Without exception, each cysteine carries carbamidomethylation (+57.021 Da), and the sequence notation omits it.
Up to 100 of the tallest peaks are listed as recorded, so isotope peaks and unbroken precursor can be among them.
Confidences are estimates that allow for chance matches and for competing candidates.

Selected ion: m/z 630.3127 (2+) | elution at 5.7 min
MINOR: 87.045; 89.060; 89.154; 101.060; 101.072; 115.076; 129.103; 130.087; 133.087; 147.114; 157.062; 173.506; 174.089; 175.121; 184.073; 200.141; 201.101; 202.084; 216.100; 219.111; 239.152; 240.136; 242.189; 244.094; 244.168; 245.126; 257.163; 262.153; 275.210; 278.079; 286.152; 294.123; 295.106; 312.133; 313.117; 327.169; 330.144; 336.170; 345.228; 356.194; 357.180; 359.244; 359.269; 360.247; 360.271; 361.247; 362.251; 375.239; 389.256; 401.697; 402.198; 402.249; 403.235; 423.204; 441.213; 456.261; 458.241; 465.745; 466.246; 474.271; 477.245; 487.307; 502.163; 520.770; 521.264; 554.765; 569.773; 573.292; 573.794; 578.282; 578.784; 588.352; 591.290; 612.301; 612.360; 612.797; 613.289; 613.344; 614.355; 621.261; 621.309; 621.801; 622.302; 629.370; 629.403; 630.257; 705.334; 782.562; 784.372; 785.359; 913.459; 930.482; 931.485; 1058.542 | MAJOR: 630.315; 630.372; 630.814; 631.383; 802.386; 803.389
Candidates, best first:
  NSQKPNNSQSR	99%
Molecular formula: C48H82N20O20 | Theoretical neutral mass: 1258.6014 Da | Precursor error: +7.5 ppm | Intensity explained: 65% | Cleavages seen: 9 of 10 | Neutral mass: 1258.611 Da
Peak identities:
y1 175.121
y2 262.153
y4 477.245
y5 591.290
y6 705.334
y7 802.386
y7^2 401.697
y8 930.482
y8^2 465.745
y9 1058.542
y10^2 573.292
b2 202.084
b3 330.144
b4 458.241
y2-NH3 245.126
y7-H2O 784.372
y7-NH3 785.359
y8-NH3 913.459
y9-H2O^2 520.770
y9-NH3^2 521.264
b2-H2O 184.073
b3-H2O 312.133
b3-NH3 313.117
b4-NH3 441.213
a2 174.089
precursor-H2O^2 621.309
precursor-NH3^2 621.801
precursor^2 630.315
internal SQ 216.100
internal QK 257.163
imm. Q 101.072
y7^2+i 402.198
y8^2+i 466.246
y10^2+i 573.794
precursor-NH3^2+i 622.302
precursor^2+i 630.814
y7+i 803.389
y8+i 931.485

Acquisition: Origin (species): Saccharomyces cerevisiae. Sample conditions: method: nano C18 LC, Orbitrap Fusion DDA, label-free. Peptides were produced with trypsin as the protease. Tandem mass spectra were obtained by HCD.